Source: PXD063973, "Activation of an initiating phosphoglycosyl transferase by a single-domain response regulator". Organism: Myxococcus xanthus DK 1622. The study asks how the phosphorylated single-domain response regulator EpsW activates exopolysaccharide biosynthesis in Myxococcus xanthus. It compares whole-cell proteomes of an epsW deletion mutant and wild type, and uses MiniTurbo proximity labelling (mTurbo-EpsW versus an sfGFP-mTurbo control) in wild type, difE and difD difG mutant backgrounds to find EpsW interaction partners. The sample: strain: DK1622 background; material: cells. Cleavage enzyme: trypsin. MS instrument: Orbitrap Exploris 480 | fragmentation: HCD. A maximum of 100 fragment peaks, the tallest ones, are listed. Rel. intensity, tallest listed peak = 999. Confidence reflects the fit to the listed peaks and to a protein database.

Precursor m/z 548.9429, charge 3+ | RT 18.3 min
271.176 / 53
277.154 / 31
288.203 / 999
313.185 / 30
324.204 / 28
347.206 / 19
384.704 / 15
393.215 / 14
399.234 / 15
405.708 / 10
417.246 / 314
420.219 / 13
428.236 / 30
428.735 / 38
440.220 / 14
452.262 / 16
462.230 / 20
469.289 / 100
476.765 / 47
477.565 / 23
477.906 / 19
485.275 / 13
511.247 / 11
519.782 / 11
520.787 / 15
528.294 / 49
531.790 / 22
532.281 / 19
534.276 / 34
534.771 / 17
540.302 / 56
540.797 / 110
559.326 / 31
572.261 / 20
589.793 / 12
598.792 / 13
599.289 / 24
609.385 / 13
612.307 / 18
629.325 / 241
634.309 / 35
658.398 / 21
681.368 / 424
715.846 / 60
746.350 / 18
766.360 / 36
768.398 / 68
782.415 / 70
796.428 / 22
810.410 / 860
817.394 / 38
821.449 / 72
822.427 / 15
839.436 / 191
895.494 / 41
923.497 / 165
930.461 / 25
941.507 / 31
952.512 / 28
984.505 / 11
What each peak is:
347.206,y3 +TAR
462.230,y4 +D
599.289,y5 +H
746.350,y6 +F
817.394,y7 +A
930.461,y8 +L
534.276,y9^2 +H
598.792,y10^2 +E
634.309,y11^2 +A
715.846,y12^2 +Y
477.565,y12^3
766.360,y13^2 +T
511.247,y13^3
589.793,y10-H2O^2
810.410,b7-H2O
405.708,b7-H2O^2
Peptide call: LTYAEHLAFHDTAR
Reliability: 99%
Molecular formula: C74H109N21O22
Calculated monoisotopic mass: 1643.8056 Da
Mass error: +0.8 ppm
Bonds covered: 11 of 13
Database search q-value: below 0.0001
Taxon: Myxococcus xanthus
Observed mass: 1643.807 Da
Stretches of unproven order: T12-R14